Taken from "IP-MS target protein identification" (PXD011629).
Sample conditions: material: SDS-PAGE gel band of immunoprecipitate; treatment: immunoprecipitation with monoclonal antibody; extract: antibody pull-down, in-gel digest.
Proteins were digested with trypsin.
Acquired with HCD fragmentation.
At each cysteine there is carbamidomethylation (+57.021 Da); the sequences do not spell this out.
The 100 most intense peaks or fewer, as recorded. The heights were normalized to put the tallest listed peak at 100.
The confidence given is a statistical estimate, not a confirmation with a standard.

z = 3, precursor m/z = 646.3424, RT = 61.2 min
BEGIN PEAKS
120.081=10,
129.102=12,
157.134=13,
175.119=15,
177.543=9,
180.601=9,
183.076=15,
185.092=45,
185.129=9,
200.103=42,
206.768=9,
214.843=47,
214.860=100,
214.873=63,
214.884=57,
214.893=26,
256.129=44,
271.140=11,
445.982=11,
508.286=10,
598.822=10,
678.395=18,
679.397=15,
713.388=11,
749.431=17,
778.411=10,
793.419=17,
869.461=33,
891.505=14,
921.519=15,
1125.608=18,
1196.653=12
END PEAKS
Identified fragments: immonium F (120.081); y1 (175.119); b2-17 (183.076); b2 (200.103); b3 (271.140); y10(2+) (598.822); y6 (793.419); y15(2+) (869.461); y7 (921.519); y9 (1125.608); y10 (1196.653)
Peptide candidates:
1) AQALEDLAGFKELFQTR	90%
Modifications: none; Chemical formula: C87H137N23O27; Theoretical neutral mass: 1936.0054 Da; Precursor error: -0.0 ppm; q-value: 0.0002; Organism: Homo sapiens